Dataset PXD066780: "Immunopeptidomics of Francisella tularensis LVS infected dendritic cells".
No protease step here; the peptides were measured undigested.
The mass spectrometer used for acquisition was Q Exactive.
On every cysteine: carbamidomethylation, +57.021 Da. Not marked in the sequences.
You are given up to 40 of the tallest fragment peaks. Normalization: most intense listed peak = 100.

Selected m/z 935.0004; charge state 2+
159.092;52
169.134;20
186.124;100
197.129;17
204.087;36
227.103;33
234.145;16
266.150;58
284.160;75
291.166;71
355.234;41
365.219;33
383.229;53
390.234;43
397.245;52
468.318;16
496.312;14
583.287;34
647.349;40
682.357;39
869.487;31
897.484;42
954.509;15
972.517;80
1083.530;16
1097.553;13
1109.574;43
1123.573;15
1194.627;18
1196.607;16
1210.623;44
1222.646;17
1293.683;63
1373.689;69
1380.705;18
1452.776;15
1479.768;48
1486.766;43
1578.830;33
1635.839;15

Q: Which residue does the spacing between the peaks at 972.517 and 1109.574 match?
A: Taking the difference yields 137.057, in agreement with histidine (H), residue mass 137.059.

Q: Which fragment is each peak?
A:
m/z 234.145: y2 +KS
m/z 291.166: y3 +G
m/z 390.234: y4 +V
m/z 647.349: y6 +AW
m/z 972.517: y9 +PEV
m/z 1109.574: y10 +H
m/z 1210.623: y11 +T
m/z 1373.689: y12 +Y
m/z 1486.766: y13 +I
m/z 197.129: b2 +VP
m/z 284.160: b3 +S
m/z 383.229: b4 +V
m/z 496.312: b5 +I
m/z 897.484: b8 +YTH
m/z 1123.573: b10 +PE
m/z 1222.646: b11 +V
m/z 1293.683: b12 +A
m/z 1479.768: b13 +W
m/z 1578.830: b14 +V
m/z 1635.839: b15 +G
m/z 954.509: y9-H2O
m/z 266.150: b3-H2O
m/z 365.219: b4-H2O
m/z 169.134: a2
m/z 355.234: a4
m/z 468.318: a5
m/z 869.487: a8
m/z 186.124: internal GK
m/z 227.103: internal PE
m/z 397.245: internal PSVI
m/z 583.287: internal PEVAW
m/z 682.357: internal PEVAWV
m/z 159.092: immonium W

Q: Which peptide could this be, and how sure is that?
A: VPSVIYTHPEVAWVGKS (99%)

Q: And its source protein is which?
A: Dihydrolipoyl dehydrogenase, mitochondrial (Dld, O08749, Mus musculus), residues 389 to 405.

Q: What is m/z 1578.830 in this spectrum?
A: The peak at m/z 1578.830 comes from b14, that is, the first 14 residues (VPSVIYTHPEVAWV), charge 1+.

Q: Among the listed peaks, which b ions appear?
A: b2, b3, b4, b5, b8, b10, b11, b12, b13, b14 and b15.